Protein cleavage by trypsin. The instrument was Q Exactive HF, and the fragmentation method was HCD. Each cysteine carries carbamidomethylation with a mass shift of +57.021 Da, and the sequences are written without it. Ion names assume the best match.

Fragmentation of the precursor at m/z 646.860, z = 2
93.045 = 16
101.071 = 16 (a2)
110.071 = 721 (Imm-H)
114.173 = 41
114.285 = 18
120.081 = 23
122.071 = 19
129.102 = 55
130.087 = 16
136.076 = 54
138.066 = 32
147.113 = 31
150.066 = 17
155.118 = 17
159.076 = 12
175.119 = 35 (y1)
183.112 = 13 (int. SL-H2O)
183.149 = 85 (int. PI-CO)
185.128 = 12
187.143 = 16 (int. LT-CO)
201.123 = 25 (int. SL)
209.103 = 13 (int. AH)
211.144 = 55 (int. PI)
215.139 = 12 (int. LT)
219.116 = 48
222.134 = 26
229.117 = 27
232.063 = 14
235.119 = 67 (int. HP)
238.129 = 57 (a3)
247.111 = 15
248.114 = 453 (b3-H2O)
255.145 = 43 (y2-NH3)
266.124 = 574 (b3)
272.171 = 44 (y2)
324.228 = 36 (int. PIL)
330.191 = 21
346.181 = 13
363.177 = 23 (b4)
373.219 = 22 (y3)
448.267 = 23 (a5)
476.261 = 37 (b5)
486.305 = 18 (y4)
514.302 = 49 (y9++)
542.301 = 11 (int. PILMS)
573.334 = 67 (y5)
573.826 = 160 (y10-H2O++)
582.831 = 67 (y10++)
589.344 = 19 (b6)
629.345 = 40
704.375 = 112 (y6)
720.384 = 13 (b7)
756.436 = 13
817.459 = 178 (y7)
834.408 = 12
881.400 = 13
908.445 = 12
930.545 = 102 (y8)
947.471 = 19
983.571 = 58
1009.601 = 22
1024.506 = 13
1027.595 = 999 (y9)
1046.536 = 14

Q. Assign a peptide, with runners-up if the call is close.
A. GAHPILMSLTPR
Match confidence: 99%

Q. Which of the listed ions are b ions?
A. b3, b4, b5, b6 and b7.